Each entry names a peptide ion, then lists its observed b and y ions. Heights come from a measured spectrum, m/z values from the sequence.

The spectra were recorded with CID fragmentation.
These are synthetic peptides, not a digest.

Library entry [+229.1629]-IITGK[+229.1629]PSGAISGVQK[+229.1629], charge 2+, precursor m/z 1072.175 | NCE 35
343.254 0.07 [b1]
376.276 0.08 [y1]
456.338 0.09 [b2]
504.334 0.14 [y2]
557.386 0.09 [b3]
578.379 0.01 [b7^2]
603.403 0.04 [y3]
614.407 0.04 [b4]
642.408 0.02 [b9^2]
660.424 0.08 [y4]
698.950 0.04 [b10^2]
742.466 0.03 [b11^2]
747.456 0.25 [y5]
765.474 0.05 [y11^2]
770.977 0.05 [b12^2]
793.985 0.10 [y12^2]
820.511 0.07 [b13^2]
844.509 0.19 [y13^2]
860.540 0.09 [y6]
884.540 0.09 [b14^2]
901.051 0.34 [y14^2]
931.577 0.04 [y7]
971.665 0.81 [b5]
988.599 0.10 [y8]
1155.750 0.08 [b7]
1172.684 1.00 [y10]
1212.772 0.04 [b8]
1283.809 0.09 [b9]
1396.893 0.14 [b10]
1483.925 0.07 [b11]
1529.942 0.04 [y11]
1540.946 0.04 [b12]
1586.963 0.12 [y12]
1640.015 0.07 [b13]
1688.011 0.17 [y13]
1768.073 0.08 [b14]
1801.095 0.10 [y14]

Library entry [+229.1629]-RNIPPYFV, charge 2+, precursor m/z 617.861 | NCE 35
265.155 0.10 [y2]
355.729 0.09 [b4^2]
386.271 0.04 [b1]
404.256 0.25 [b5^2]
428.218 0.01 [y3]
485.787 0.70 [b6^2]
500.314 0.32 [b2]
525.271 0.08 [y4]
559.321 1.00 [b7^2]
613.398 0.02 [b3]
622.324 0.15 [y5]
710.451 0.04 [b4]
735.408 0.03 [y6]
970.567 0.24 [b6]
1117.636 0.03 [b7]

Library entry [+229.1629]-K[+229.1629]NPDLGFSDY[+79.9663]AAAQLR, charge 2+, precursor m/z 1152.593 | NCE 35
416.262 0.02 [y3]
487.299 0.03 [y4]
558.336 0.02 [y5]
587.428 0.20 [b1]
629.373 0.02 [y6]
701.471 0.34 [b2]
798.524 0.03 [b3]
838.410 0.01 [b10^2]
872.403 0.42 [y7]
909.447 0.02 [b12^2]
913.551 1.00 [b4]
944.966 0.02 [b13^2]
987.430 0.05 [y8]
1008.995 0.03 [b14^2]
1026.635 0.17 [b5]
1065.537 0.05 [b15^2]
1074.462 0.21 [y9]
1083.656 0.08 [b6]
1221.530 0.08 [y10]
1230.725 0.08 [b7]
1278.551 0.13 [y11]
1317.757 0.03 [b8]
1391.635 0.67 [y12]
1432.784 0.40 [b9]
1506.662 0.10 [y13]
1603.715 0.29 [y14]
1675.813 0.01 [b10]
1717.758 0.07 [y15]
1817.888 0.01 [b12]
1888.925 0.03 [b13]

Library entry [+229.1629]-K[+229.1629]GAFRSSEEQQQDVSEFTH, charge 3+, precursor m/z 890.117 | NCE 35
257.124 0.01 [y2]
404.193 0.03 [y3]
509.832 0.01 [b5^2]
587.428 0.02 [b1]
596.864 0.01 [b7^2]
620.267 0.08 [y5]
644.450 0.02 [b2]
661.385 0.08 [b8^2]
674.294 0.02 [y11^2]
715.487 0.02 [b3]
719.336 0.11 [y6]
725.906 0.11 [b9^2]
789.936 0.08 [b10^2]
834.363 0.04 [y7]
853.965 0.07 [b11^2]
862.555 0.03 [b4]
903.898 0.03 [y15^2]
917.994 0.07 [b12^2]
975.508 1.00 [b13^2]
977.432 0.03 [y16^2]
1025.042 0.37 [b14^2]
1041.462 0.02 [y18^2]
1068.558 0.14 [b15^2]
1133.079 0.56 [b16^2]
1192.720 0.12 [b7]
1206.613 0.44 [b17^2]
1218.539 0.01 [y10]
1257.137 0.48 [b18^2]
1321.763 0.01 [b8]
1347.581 0.01 [y11]
1450.805 0.01 [b9]

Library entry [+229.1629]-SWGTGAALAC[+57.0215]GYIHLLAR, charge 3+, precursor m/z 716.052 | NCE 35
246.156 0.04 [y2]
305.195 0.06 [y5^2]
317.202 0.02 [b1]
359.240 0.18 [y3]
361.737 0.04 [y6^2]
443.269 0.03 [y7^2]
472.324 0.45 [y4]
503.282 0.06 [b2]
551.795 0.27 [y9^2]
560.303 0.13 [b3]
587.313 0.33 [y10^2]
609.383 0.51 [y5]
643.856 0.16 [y11^2]
661.351 0.12 [b4]
679.374 0.13 [y12^2]
718.372 0.06 [b5]
722.467 0.20 [y6]
743.403 0.03 [y14^2]
789.409 0.27 [b6]
793.927 0.06 [y15^2]
822.438 0.06 [y16^2]
837.917 0.27 [b14^2]
860.446 1.00 [b7]
885.531 0.26 [y7]
894.459 0.19 [b15^2]
915.478 0.03 [y17^2]
942.552 0.47 [y8]
951.001 0.16 [b16^2]
973.530 0.26 [b8]
986.519 0.16 [b17^2]
1044.568 0.22 [b9]
1102.583 0.48 [y9]
1173.620 0.30 [y10]
1204.598 0.04 [b10]
1261.620 0.04 [b11]
1286.704 0.04 [y11]
1424.683 0.04 [b12]
1537.767 0.04 [b13]

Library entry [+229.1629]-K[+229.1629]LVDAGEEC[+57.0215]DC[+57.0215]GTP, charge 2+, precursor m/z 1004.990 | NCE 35
586.358 0.04 [b7^2]
587.428 0.07 [b1]
650.879 0.05 [b8^2]
700.512 0.04 [b2]
709.228 0.01 [y6]
730.895 0.04 [b9^2]
788.408 0.45 [b10^2]
799.581 0.08 [b3]
838.271 0.02 [y7]
868.423 0.16 [b11^2]
896.934 0.16 [b12^2]
914.608 0.32 [b4]
947.458 1.00 [b13^2]
967.313 0.06 [y8]
985.645 0.05 [b5]
1042.666 0.02 [b6]
1095.372 0.05 [y10]
1171.709 0.05 [b7]
1300.751 0.04 [b8]
1575.809 0.03 [b10]

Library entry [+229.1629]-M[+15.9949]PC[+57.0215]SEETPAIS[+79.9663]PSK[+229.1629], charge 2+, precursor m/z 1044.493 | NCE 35
376.276 0.17 [y1]
377.206 0.19 [b1]
463.308 0.07 [y2]
474.258 0.02 [b2]
560.361 1.00 [y3]
634.289 0.02 [b3]
721.321 0.02 [b4]
727.359 0.08 [y4]
807.868 0.18 [y12^2]
840.443 0.03 [y5]
850.364 0.07 [b5]
856.394 0.02 [y13^2]
911.480 0.37 [y6]
979.406 0.17 [b6]
1008.533 0.21 [y7]
1080.454 0.23 [b7]
1109.581 0.05 [y8]
1248.544 0.06 [b9]
1361.628 0.09 [b10]
1367.666 0.25 [y10]
1528.626 0.01 [b11]
1614.728 0.26 [y12]
1711.781 0.02 [y13]
1712.711 0.10 [b13]

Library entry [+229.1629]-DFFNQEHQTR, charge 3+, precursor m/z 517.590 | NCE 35
175.119 0.24 [y1]
271.146 0.28 [y4^2]
276.167 0.20 [y2]
345.197 0.56 [b1]
399.696 0.08 [y6^2]
404.225 0.56 [y3]
456.718 0.16 [y7^2]
492.266 0.92 [b2]
530.252 0.04 [y8^2]
541.284 1.00 [y4]
574.272 0.40 [b7^2]
603.786 0.32 [y9^2]
638.301 0.36 [b8^2]
639.334 0.84 [b3]
670.327 0.48 [y5]
688.825 0.28 [b9^2]
753.377 0.36 [b4]
798.385 0.12 [y6]
881.435 0.20 [b5]
1010.478 0.24 [b6]

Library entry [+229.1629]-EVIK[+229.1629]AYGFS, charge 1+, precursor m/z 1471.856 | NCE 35
458.281 0.04 [b2]
571.365 0.09 [b3]
901.498 0.21 [y6]
928.623 0.79 [b4]
999.660 0.67 [b5]
1014.582 0.13 [y7]
1113.651 0.18 [y8]
1162.724 0.78 [b6]
1219.745 0.49 [b7]
1366.813 1.00 [b8]

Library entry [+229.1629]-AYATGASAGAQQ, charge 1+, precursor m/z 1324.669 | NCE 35
464.271 0.16 [b2]
535.308 0.21 [b3]
561.263 0.02 [y6]
636.355 0.24 [b4]
689.321 0.01 [y8]
693.377 0.29 [b5]
764.414 0.56 [b6]
790.369 0.03 [y9]
851.446 0.48 [b7]
861.406 0.02 [y10]
922.483 0.36 [b8]
979.505 0.50 [b9]
1024.469 0.04 [y11]
1050.542 0.70 [b10]
1178.600 1.00 [b11]

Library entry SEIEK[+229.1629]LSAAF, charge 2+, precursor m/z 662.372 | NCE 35
237.123 0.12 [y2]
308.160 0.06 [y3]
330.166 0.37 [b3]
395.193 0.09 [y4]
408.737 0.02 [b5^2]
433.271 0.02 [y6^2]
459.209 0.04 [b4]
465.279 0.07 [b6^2]
497.792 0.29 [y7^2]
508.277 0.13 [y5]
544.313 0.34 [b8^2]
554.334 0.08 [y8^2]
579.832 1.00 [b9^2]
618.855 0.04 [y9^2]
816.466 0.13 [b5]
865.534 0.06 [y6]
929.551 0.23 [b6]
994.577 0.04 [y7]
1016.583 0.17 [b7]
1087.620 0.26 [b8]
1158.657 0.02 [b9]